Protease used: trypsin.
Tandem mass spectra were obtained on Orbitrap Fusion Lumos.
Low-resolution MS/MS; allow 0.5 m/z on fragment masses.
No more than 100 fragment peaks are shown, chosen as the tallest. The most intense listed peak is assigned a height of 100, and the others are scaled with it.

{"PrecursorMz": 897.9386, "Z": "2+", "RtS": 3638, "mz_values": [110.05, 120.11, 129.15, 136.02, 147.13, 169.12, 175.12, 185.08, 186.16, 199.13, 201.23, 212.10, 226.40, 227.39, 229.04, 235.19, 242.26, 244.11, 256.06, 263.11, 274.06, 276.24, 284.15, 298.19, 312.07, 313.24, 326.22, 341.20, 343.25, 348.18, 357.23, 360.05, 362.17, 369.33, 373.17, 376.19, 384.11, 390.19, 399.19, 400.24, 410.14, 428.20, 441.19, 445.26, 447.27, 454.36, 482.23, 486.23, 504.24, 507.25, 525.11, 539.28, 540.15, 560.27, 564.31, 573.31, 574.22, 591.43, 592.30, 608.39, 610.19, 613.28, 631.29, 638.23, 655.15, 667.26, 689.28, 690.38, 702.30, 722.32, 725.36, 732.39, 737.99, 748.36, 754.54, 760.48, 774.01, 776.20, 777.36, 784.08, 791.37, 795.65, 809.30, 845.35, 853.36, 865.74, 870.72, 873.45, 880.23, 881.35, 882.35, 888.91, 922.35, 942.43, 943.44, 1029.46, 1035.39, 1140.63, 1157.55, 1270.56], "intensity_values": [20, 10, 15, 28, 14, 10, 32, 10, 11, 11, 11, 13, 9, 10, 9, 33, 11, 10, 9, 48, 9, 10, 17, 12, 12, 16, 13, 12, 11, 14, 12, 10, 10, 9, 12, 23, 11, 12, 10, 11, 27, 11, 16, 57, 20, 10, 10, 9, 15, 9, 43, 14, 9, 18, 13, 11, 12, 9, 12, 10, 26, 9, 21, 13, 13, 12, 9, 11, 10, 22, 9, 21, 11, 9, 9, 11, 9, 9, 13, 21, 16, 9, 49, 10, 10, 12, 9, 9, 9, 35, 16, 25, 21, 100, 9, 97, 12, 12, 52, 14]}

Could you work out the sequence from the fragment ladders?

Neutral mass 1793.863 Da (precursor m/z 897.9386, 2+).

The y ladder begins at 19.018 (water plus a proton) and is read from the C-terminus:
y1 175.12: +156.10 = R
y2 274.06: +98.94 = V
y4 445.26: +171.20 = tentatively G + N, order unknown
y5 560.27: +115.01 = D
y6 631.29: +71.02 = A
y7 732.39: +101.10 = T
y8 845.35: +112.96 = L/I
y9 942.43: +97.08 = P
y10 1029.46: +87.03 = S
y11 1157.55: +128.09 = K/Q
y12 1270.56: +113.01 = L/I
From the last y ion up to MH+: 524.31 = residues left unassigned

The b ladder begins at 1.007 (a proton) and is read from the N-terminus:
b2 263.11: +262.10 = tentatively D + F, or D + M(+15.99), or M + M, or V + Y, order unknown
b3 410.14: +147.03 = possibly F, or M(+15.99)
b4 525.11: +114.97 = D
b5 638.23: +113.12 = L/I
b7 853.36: +215.13 = tentatively K/Q + S, or N + T, order unknown

Putting the steps together: <gap 262.10><gap 147.03>DL(K/Q)SPLTAD<gap 171.20>VR. This is not a full sequence. L stands for leucine or isoleucine, which have the same mass.

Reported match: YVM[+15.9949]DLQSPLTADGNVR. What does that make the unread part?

YV accounts for the 262.10 gap (calc. 262.132).
M[+15.9949] accounts for the 147.03 gap (calc. 147.035).
GN accounts for the 171.20 gap (calc. 171.064).
Peptide mass: 1793.862 Da (calculated).

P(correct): 0.99
Fragment ions:
* 175.12 = y1
* 235.19 = a2
* 263.11 = b2
* 274.06 = y2
* 410.14 = b3
* 428.20 = y4-NH3
* 445.26 = y4
* 507.25 = b4-H2O
* 525.11 = b4
* 560.27 = y5
* 613.28 = y6-H2O
* 631.29 = y6
* 638.23 = b5
* 732.39 = y7
* 748.36 = b6-H2O
* 845.35 = y8
* 853.36 = b7
* 888.91 = p-H2O++
* 942.43 = y9
* 943.44 = y9 13C
* 1029.46 = y10
* 1157.55 = y11
* 1270.56 = y12